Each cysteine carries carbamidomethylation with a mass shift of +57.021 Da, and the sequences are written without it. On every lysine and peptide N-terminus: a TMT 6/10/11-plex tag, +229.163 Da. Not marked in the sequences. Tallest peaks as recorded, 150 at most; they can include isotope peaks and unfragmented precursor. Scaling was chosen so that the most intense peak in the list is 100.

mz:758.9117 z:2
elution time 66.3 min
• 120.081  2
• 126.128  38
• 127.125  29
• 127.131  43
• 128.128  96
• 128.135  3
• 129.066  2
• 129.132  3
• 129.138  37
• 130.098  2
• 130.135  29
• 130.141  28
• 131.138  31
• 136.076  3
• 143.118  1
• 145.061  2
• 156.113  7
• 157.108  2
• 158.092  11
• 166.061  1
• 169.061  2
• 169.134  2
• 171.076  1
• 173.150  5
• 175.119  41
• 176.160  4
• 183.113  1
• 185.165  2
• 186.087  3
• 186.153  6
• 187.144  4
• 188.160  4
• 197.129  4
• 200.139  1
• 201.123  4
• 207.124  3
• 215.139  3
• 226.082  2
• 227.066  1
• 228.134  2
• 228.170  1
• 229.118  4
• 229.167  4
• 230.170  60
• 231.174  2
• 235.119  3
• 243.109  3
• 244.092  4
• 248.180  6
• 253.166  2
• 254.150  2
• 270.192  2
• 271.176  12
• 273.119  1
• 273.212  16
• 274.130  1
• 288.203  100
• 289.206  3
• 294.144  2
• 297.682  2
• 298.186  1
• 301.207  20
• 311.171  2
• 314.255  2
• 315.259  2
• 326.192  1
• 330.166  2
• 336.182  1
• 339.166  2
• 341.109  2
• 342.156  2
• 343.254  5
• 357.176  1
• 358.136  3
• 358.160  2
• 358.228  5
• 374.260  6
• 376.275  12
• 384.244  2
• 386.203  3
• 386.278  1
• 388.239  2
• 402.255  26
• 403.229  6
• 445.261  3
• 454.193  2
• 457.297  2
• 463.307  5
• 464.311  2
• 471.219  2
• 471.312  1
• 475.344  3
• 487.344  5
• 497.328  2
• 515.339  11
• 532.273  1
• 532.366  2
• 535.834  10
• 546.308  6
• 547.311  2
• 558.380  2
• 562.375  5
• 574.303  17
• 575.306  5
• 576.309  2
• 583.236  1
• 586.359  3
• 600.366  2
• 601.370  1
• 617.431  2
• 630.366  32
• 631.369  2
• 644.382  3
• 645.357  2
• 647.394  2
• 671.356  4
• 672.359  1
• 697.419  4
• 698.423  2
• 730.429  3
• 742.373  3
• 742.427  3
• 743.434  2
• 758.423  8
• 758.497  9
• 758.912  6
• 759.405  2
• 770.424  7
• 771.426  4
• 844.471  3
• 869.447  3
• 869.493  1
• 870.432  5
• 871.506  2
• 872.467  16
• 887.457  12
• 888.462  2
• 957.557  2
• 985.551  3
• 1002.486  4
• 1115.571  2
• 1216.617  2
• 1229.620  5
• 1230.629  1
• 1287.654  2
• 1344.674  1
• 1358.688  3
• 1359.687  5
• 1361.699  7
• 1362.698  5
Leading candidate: ATIDQNLEDLR (near certain, 99%)
Modified residues: only the fixed ones
Elemental formula: C61[13C]4H110N17[15N]O23
Theoretical neutral mass: 1515.8096 Da
Mass error: -0.5 ppm
Share of listed intensity explained: 75%
Bonds covered: 9 of 10
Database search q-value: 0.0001
Source protein: Apolipoprotein A-IV (Apoa4, P06728)
Location: 210-220
Taxon: Mus musculus
Order not fixed by the main ion series: Q5-N6
Annotation:
tag reporter: 126.128
tag reporter: 127.125
tag reporter: 127.131
tag reporter: 128.128
tag reporter: 128.135
tag reporter: 129.132
tag reporter: 129.138
tag reporter: 130.135
tag reporter: 130.141
tag reporter: 131.138
y1-H2O: 157.108
y1-NH3: 158.092
y1: 175.119
int. TI-CO: 187.144
int. TI-H2O: 197.129
int. NL-CO: 200.139
int. ID-CO: 201.123
int. TI: 215.139
int. NL: 228.134
int. ID: 229.118
intact tag: 230.170
intact tag isotope: 231.174
int. QN: 243.109
int. DQ: 244.092
y2-H2O: 270.192
y2-NH3: 271.176
a1: 273.212
y2: 288.203
y2 isotope: 289.206
b1: 301.207
int. TID: 330.166
int. IDQ: 357.176
int. DQN: 358.136
int. LED: 358.160
a2: 374.260
b2-H2O: 384.244
y3-NH3: 386.203
b2: 402.255
y3: 403.229
int. IDQN: 471.219
a3: 487.344
b3-H2O: 497.328
b3: 515.339
y4: 532.273
b4: 630.366
b4 isotope: 631.369
y5: 645.357
y6-NH3: 742.373
precursor++: 758.912
a6: 844.471
y7-H2O: 869.447
y7-NH3: 870.432
b6: 872.467
y7: 887.457
y7 isotope: 888.462
a7: 957.557
b7: 985.551
y8: 1002.486
y9: 1115.571
y10: 1216.617
b9: 1229.620
b9 isotope: 1230.629

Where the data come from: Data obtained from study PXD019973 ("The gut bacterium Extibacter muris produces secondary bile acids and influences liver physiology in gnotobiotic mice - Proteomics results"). Sample source (organism): Mus musculus. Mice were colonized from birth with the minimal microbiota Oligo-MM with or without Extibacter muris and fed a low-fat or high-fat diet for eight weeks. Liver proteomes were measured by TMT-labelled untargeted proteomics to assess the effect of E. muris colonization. Sample details: material: liver. The digestion used trypsin. Which instrument? Q Exactive HF.